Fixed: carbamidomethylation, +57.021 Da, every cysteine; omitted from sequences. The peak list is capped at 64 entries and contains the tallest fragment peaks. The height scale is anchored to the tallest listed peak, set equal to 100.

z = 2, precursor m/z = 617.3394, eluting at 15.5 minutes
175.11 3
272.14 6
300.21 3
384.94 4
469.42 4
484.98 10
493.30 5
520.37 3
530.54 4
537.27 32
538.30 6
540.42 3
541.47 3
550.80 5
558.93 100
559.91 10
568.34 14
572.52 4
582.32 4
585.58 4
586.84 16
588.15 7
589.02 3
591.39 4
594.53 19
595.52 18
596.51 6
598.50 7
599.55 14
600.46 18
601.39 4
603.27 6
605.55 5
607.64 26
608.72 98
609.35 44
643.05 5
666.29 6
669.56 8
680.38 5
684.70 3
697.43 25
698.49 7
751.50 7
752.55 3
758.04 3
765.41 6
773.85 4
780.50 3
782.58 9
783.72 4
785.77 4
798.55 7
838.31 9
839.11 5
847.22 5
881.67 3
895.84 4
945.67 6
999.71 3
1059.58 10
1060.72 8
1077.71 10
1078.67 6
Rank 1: RGAALVETFNR
Confidence in the match: confident, 99%
Formula: C53H88N18O16
Bond coverage: 7 of 10
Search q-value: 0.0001
Labelled peaks: 175.11 y_1 | 272.14 y_2-NH3 | 469.42 b_5 | 520.37 y_4-NH3 | 537.27 y_4 | 538.30 y_4 13C | 540.42 a_6 | 568.34 b_6 | 608.72 prec-H2O 2+ | 666.29 y_5 | 680.38 b_7-NH3 | 697.43 b_7 | 698.49 b_7 13C | 765.41 y_6 | 780.50 b_8-H2O | 798.55 b_8 | 945.67 b_9 | 1059.58 b_10 | 1060.72 b_10 13C | 1077.71 y_10 | 1078.67 y_10 13C

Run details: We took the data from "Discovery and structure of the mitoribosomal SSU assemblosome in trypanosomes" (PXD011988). Sample source (organism): Trypanosoma brucei brucei TREU927. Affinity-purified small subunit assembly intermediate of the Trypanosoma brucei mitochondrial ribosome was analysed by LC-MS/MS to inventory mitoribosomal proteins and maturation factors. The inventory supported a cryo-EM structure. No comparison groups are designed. Conditions of this sample: strain: TREU927; material: affinity-purified mitoribosomal small subunit assembly intermediate. Proteins were cut into peptides with trypsin. MS/MS acquired on LTQ Orbitrap Elite. Fragment tolerance: 0.5 m/z.